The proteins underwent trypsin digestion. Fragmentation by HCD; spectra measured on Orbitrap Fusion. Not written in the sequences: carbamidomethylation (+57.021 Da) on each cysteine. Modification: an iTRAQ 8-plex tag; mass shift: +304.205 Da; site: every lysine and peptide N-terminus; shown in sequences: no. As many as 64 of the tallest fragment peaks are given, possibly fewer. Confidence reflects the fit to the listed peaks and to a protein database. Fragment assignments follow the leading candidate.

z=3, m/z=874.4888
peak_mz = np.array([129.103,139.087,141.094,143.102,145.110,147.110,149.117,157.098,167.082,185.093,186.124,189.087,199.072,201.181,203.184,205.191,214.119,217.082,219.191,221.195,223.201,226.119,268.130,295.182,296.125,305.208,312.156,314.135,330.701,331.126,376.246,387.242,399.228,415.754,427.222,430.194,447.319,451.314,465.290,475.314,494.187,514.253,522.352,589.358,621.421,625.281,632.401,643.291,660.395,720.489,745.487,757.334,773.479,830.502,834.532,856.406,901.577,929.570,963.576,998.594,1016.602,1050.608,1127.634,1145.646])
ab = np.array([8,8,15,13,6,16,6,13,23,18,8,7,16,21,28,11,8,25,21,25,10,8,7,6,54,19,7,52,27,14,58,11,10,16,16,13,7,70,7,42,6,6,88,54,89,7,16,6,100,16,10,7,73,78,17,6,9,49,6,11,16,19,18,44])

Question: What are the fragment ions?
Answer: y1 (451.314), y2 (522.352), y3 (621.421), y4 (720.489), y5 (834.532), y6 (963.576), y7 (1050.608), b1 (376.246), b2 (475.314), b3 (589.358), b4 (660.395), b5 (773.479), b6 (830.502), b7 (929.570), b8 (1016.602), b9 (1145.646), b8-H2O (998.594), b9-H2O (1127.634), a2 (447.319), a4 (632.401), a5 (745.487), a7 (901.577), internal GV-CO (129.103), internal GV (157.098), internal PS-H2O (167.082), internal PS (185.093), internal VN-CO (186.124), internal SE-CO (189.087), internal SE-H2O (199.072), internal VN (214.119), internal SE (217.082), internal SEP-H2O (296.125), internal SEP (314.135), internal SEN (331.126), internal SENV (430.194), internal PSEISE (643.291)

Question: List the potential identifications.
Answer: AVNAIGVSEPSEISENVVAK
Match confidence: 0.99

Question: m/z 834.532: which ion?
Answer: m/z 834.532 is y5: the last 5 residues (NVVAK), charge 1+.

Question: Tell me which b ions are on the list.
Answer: b1, b2, b3, b4, b5, b6, b7, b8 and b9.

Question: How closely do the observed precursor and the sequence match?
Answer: Calculated m/z: 874.4917; error: -3.3 ppm.

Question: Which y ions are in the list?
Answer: y1, y2, y3, y4, y5, y6 and y7.